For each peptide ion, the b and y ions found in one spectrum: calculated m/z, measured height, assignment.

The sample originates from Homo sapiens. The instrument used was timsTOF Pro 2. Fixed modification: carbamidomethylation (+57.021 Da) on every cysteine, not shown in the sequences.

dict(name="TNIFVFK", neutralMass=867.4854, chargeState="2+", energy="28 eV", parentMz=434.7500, msms={294.181: (1.00, "y2"), 329.182: (0.88, "b3"), 393.250: (0.79, "y3"), 540.318: (0.99, "y4"), 653.402: (0.92, "y5"), 767.445: (0.73, "y6")})

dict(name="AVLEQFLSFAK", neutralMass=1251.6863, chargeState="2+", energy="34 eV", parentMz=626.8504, msms={218.150: (0.78, "y2"), 284.197: (0.04, "b3"), 365.218: (0.41, "y3"), 452.250: (0.75, "y4"), 565.334: (1.00, "y5"), 688.366: (0.49, "b6"), 712.403: (0.37, "y6"), 801.451: (0.24, "b7"), 840.461: (0.24, "y7"), 969.504: (0.38, "y8"), 1082.588: (0.20, "y9")})

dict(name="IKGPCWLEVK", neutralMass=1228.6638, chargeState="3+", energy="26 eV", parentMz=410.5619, msms={299.208: (1.00, "b3"), 375.224: (0.69, "y3"), 558.797: (0.53, "y9++"), 742.370: (0.47, "b6"), 834.418: (0.67, "y6"), 931.471: (0.59, "y7")})

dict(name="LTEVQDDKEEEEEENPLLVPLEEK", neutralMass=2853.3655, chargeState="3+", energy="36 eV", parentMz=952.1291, msms={276.155: (0.44, "y2"), 344.182: (0.30, "b3"), 405.198: (0.53, "y3"), 519.316: (0.35, "y9++"), 576.337: (0.57, "y10++"), 615.335: (1.00, "y5"), 705.380: (0.33, "y12++"), 714.403: (0.31, "y6"), 723.318: (0.18, "b12++"), 769.901: (0.34, "y13++"), 827.487: (0.29, "y7"), 852.360: (0.25, "b14++"), 909.382: (0.42, "b15++"), 957.908: (0.24, "b16++"), 963.465: (0.29, "y16++"), 1014.450: (0.30, "b17++"), 1037.624: (0.30, "y9"), 1070.992: (0.29, "b18++"), 1120.526: (0.34, "b19++"), 1151.667: (0.34, "y10"), 1316.585: (0.19, "b11")})